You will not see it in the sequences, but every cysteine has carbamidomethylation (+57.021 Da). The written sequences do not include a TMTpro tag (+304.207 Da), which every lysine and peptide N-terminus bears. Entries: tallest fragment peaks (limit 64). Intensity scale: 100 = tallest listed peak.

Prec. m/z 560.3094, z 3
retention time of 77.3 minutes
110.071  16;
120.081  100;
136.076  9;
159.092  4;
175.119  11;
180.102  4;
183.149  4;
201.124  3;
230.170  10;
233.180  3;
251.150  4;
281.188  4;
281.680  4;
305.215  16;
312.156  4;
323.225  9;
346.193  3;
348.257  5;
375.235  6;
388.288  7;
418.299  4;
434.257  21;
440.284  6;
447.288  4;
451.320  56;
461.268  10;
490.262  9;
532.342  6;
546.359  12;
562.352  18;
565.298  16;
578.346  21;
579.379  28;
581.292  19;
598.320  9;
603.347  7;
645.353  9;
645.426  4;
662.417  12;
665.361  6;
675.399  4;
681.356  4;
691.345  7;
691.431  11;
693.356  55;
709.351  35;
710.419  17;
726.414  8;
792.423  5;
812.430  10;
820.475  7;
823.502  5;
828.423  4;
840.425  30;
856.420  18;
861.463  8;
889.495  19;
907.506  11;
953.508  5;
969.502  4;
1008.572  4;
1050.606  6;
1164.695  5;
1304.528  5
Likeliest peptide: EM(+15.99)QFLMQK
Estimated confidence: 95%
Mods: oxidation on M2 | Elemental formula: C62[13C]14H125N13[15N]4O20S2 | Calculated mass: 1677.9079 Da | Mass error: -0.9 ppm | Matched intensity: 47% | Bond coverage: 7 of 7 | Order not shown by the fragments: none
Fragment annotation:
120.08  immonium F
451.32  y1
709.35  b3
579.38  y2
434.26  b1
581.29  b2
856.42  b4
562.35  y2-NH3
710.42  y3
305.22  whole tag
645.35  b3-CH4SO
691.35  b3-H2O
792.42  b4-CH4SO
823.50  y4
828.42  a4
281.68  y2-NH3++
681.36  a3
969.50  b5

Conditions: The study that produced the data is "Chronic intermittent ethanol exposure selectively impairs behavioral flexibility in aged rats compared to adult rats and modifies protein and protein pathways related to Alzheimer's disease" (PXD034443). The sample is from Rattus norvegicus. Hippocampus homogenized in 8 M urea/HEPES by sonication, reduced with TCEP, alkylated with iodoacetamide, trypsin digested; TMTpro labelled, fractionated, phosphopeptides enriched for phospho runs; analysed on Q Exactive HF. Conditions of this sample: material: hippocampus; time: young adult (8 weeks old at start); tmt mix: ethanol gavage and water gavage rats; fraction: 11. The protein sample was treated with trypsin for digestion. Instrument = Q Exactive HF.